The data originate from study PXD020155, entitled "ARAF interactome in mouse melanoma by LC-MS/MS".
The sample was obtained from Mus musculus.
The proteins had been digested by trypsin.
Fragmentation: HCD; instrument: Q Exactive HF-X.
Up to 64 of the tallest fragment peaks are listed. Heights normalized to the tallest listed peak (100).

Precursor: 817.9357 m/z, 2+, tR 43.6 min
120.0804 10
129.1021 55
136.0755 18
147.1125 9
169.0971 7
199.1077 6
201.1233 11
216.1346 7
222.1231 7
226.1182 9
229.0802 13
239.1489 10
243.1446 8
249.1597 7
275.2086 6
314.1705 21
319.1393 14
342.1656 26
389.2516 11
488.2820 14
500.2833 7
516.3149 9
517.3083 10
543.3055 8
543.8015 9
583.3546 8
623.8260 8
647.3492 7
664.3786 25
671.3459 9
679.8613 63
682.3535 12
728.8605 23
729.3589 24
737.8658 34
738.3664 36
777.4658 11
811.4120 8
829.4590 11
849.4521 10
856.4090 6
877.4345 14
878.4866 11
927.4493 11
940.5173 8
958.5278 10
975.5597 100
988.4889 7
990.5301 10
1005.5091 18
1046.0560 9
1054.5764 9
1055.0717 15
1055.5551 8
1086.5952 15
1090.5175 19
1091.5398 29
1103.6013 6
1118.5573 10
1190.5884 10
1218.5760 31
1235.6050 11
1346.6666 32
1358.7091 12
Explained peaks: 583.3546 [y5+]; 849.4521 [y7+ +HE]; 1091.5398 [y9+ +NQ]; 1358.7091 [y12+ +PAV]; 679.8613 [y12++]; 682.3535 [b12++]; 671.3459 [y12-NH3++]; 1346.6666 [b12-NH3+]; 249.1597 [a2+]; 136.0755 [Imm-Y]
First choice: LYPAVNQHETPLPR
Confidence in the match: good
Lower-ranked matches: nothing close
Modifications: none
Formula: C74H115N21O21
Calculated monoisotopic mass: 1633.8576 Da
Error: -0.5 ppm
Matched intensity: 20%
Bond coverage: 5 of 13
From protein: Ran-binding protein 10 (Ranbp10, Q6VN19)
Neutral mass: 1633.857 Da